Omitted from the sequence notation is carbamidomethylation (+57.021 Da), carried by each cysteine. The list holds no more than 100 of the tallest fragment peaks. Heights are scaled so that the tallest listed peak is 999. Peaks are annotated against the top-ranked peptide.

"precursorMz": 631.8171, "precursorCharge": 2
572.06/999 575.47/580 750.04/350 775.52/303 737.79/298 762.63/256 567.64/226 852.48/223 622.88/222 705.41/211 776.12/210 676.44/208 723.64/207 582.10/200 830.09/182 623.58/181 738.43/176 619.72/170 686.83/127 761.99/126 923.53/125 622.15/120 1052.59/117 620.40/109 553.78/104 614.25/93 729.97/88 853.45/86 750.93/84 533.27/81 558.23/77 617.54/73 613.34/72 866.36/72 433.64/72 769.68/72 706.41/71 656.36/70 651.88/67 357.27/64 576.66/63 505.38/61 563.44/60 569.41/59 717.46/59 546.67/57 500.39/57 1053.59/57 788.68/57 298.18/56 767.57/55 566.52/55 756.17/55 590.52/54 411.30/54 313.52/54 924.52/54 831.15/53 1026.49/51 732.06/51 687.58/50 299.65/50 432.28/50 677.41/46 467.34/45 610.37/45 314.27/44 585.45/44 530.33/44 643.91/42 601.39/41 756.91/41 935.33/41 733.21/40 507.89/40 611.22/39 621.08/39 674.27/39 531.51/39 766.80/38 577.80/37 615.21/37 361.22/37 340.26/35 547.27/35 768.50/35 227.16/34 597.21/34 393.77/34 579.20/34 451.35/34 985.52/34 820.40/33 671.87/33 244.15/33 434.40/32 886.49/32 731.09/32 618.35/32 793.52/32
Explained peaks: 340.26 b3 | 361.22 y3 | 411.30 b4 | 432.28 y4 | 530.33 a5 | 533.27 y5 | 558.23 b5 | 575.47 y11²⁺ | 622.88 p-H2O²⁺ | 705.41 y7 | 706.41 y7 iso1 | 852.48 y8 | 853.45 y8 iso1 | 923.53 y9 | 924.52 y9 iso1 | 1052.59 y10 | 1053.59 y10 iso1
Sequences that fit:
1. LPEAFATTAGER: 99%
PTMs: none; Monoisotopic mass: 1261.6303 Da; Precursor mass error: -8.4 ppm; Share of listed intensity explained: 22%; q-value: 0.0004; Residues whose order the peaks leave open: A6-T7, G10-R12

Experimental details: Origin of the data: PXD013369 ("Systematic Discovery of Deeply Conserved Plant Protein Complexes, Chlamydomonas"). The sample derives from Chlamydomonas reinhardtii. The sample: run type: fraction series; strain: UTEX 2337 (cell wall-less); material: whole cells; extract: nuclear extract (CelLytic PN kit); method: size exclusion fractionation (BioSep-SEC-s4000), Orbitrap Fusion; fraction: 34. Digestion: trypsin. Low-resolution MS/MS; allow 0.5 m/z on fragment masses.